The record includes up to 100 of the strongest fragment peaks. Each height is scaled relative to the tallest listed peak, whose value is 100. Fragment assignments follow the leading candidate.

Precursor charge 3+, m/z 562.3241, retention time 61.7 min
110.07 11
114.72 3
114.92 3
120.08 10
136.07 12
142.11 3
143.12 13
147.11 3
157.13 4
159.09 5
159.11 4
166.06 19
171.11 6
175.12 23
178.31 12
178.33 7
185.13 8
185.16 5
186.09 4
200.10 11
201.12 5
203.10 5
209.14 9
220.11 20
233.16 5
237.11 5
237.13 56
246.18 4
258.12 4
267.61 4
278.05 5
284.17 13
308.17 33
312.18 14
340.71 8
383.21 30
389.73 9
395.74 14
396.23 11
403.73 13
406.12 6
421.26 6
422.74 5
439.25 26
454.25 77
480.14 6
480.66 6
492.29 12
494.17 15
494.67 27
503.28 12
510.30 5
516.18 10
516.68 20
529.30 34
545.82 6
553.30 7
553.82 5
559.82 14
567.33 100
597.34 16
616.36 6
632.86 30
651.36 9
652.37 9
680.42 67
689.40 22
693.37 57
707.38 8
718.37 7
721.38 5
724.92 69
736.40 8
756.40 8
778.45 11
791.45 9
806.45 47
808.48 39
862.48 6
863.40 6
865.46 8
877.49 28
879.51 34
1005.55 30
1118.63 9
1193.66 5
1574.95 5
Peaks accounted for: y1 +R = 175.12 | y2 +H = 312.18 | y3 +A = 383.21 | y4 +A = 454.25 | y5 +L = 567.33 | y5(2+) = 284.17 | y6 +L = 680.42 | y6(2+) = 340.71 | y7 +Q = 808.48 | y8 +A = 879.51 | y11(2+) +GGL = 553.82 | y12 +S = 1193.66 | y12(2+) = 597.34 | y13(2+) +A = 632.86 | y14(2+) +L = 689.40 | y15(2+) +A = 724.92 | y16(3+) +H = 529.30 | b2 +VH = 237.13 | b3 +A = 308.17 | b4 +L = 421.26 | b5 +A = 492.29 | b8 +SGG = 693.37 | b9 +L = 806.45 | b9(2+) = 403.73 | b10 +A = 877.49 | b10(2+) = 439.25 | b11 +Q = 1005.55 | b11(2+) = 503.28 | b12 +L = 1118.63 | b12(2+) = 559.82 | b13(2+) +L = 616.36 | y7-NH3 = 791.45 | y7-NH3(2+) = 396.23 | y8-NH3 = 862.48 | a2 = 209.14 | a9 = 778.45 | int(GL-CO) = 143.12 | int(AL-CO) = 157.13 | int(GL) = 171.11 | int(AL) = 185.13 | int(AQ) = 200.10 | imm H = 110.07
Interpretation: VHALASGGLAQLLAAHR (99%)
Modifications: none | Elemental formula: C74H125N25O20 | Monoisotopic mass: 1683.9533 Da | Cleavages seen: 15 of 16 | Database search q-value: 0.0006 | Measured neutral mass: 1683.950 Da

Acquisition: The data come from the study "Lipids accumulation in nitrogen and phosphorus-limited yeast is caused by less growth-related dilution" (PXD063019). Species listed for the study: Yarrowia lipolytica and Rhodotorula toruloides. Recorded for this sample: strain: IFO0880; material: cells; method: label-free data-dependent acquisition, Orbitrap Fusion Lumos. The peptides come from proteins digested with trypsin. The fragmentation method was HCD.